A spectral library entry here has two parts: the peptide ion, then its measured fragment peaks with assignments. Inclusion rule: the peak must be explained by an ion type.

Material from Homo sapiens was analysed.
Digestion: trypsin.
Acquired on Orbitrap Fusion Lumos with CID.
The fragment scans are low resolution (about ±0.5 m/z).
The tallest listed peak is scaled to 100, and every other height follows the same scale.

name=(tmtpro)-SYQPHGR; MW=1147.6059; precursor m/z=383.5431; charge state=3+
MZ	Rel. Int.	Ion
136.2	8.5	Imm-Y
175.2	12.5	y1
232.2	6.4	y2
233.7	23.0	y4^2+
369.4	17.9	y3
378.0	98.1	precursor-H2O^3+
392.4	20.4	b1
393.3	5.4	b1 13C
459.5	5.2	b5^2+
466.3	100.0	y4
467.3	13.4	y4 13C
555.3	39.4	b2
556.4	8.3	b2 13C
683.3	15.1	b3
END
Est. probability: 0.98

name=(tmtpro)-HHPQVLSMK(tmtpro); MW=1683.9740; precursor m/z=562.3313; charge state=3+
MZ	Rel. Int.	Ion
226.1	11.0	y1^2+
290.0	7.9	b2^2+
403.0	31.1	b4^2+
432.3	5.3	y5-H2O^2+
442.4	12.4	b1
451.4	29.7	y1
452.4	49.7	b5^2+
508.8	51.7	b6^2+
551.3	9.3	a2
552.4	13.8	b7^2+
553.7	100.0	y7^2+
579.3	68.2	b2
580.3	10.7	b2 13C
582.2	18.9	y2
609.0	15.9	b8-H2O^2+
613.3	5.8	y8-H2O^2+
618.2	9.4	b8^2+
622.4	8.7	y8^2+
651.4	4.7	y3-H2O
669.4	31.3	y3
670.5	7.6	y3 13C
782.4	26.3	y4
881.4	17.6	y5
END
Est. probability: 0.99

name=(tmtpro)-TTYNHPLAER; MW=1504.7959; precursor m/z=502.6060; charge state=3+
MZ	Rel. Int.	Ion
175.2	2.8	y1
293.3	13.4	y5^2+
375.3	6.6	y3
419.0	3.4	y7^2+
461.4	51.9	b5^2+
488.3	8.8	y4
497.0	100.0	precursor-H2O^3+
566.5	3.0	b7^2+
585.4	82.0	y5
586.5	12.7	y5 13C
601.9	2.3	b8^2+
666.4	14.2	b9^2+
670.4	6.3	b3
784.6	38.8	b4
836.5	1.1	y7
921.7	6.3	b5
END
Est. probability: 0.99

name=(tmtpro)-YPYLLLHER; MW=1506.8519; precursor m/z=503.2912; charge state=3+
MZ	Rel. Int.	Ion
221.3	10.5	y3^2+
277.8	7.1	y4^2+
304.2	13.3	y2
334.3	18.0	y5^2+
364.9	13.4	b3^2+
390.9	17.7	y6^2+
421.4	35.6	b4^2+
441.3	63.9	y3
442.4	9.9	y3 13C
468.4	39.0	b1
469.2	7.8	b1 13C
478.0	23.0	b5^2+
497.3	72.9	precursor-H2O^3+
534.6	5.9	b6^2+
554.3	65.3	y4
555.3	13.7	y4 13C
603.0	9.4	b7^2+
667.6	100.0	b8^2+ or y5
728.4	61.8	b3
729.3	10.9	b3 13C
780.5	20.6	y6
841.5	45.8	b4
842.5	7.0	b4 13C
954.4	14.1	b5
END
Est. probability: 0.99